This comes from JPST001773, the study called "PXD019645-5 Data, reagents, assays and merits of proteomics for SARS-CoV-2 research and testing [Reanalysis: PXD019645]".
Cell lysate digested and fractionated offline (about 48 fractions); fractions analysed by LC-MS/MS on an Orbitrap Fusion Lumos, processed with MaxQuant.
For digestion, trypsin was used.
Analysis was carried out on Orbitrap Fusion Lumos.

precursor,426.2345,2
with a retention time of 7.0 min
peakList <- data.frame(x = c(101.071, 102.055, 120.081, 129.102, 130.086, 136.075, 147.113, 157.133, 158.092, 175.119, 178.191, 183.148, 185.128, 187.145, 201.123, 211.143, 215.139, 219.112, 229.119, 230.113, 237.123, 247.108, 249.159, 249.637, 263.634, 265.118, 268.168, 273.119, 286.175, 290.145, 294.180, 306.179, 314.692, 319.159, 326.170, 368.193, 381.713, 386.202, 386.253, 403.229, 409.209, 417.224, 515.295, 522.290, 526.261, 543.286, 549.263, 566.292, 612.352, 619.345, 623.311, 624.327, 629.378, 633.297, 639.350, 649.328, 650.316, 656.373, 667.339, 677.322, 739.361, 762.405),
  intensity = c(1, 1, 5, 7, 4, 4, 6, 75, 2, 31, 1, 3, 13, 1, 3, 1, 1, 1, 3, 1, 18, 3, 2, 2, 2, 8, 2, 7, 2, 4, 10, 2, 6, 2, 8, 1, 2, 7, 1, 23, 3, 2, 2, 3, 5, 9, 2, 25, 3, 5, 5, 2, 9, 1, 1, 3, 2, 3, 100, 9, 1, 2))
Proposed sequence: LATYLDR
Confidence in the match: 0.98
Close rivals: nothing close
PTMs: none
Chemical formula: C38H62N10O12
Monoisotopic mass: 850.4549 Da
Bonds covered: 5 of 6
Neutral mass: 850.454 Da
Stretches of unproven order: L1-A2
Annotation:
Y immonium 136.075
a2 157.133
y1-NH3 158.092
y1 175.119
b2 185.128
internal LD-CO 201.123
internal LD 229.119
internal TY-CO 237.123
internal TY-H2O 247.108
internal TY 265.118
b3-H2O 268.168
y2-NH3 273.119
b3 286.175
y2 290.145
y3-NH3 386.202
y3 403.229
p-H2O^2 417.224
y4-NH3 549.263
y4 566.292
y5-H2O 649.328
y5-NH3 650.316
y5 667.339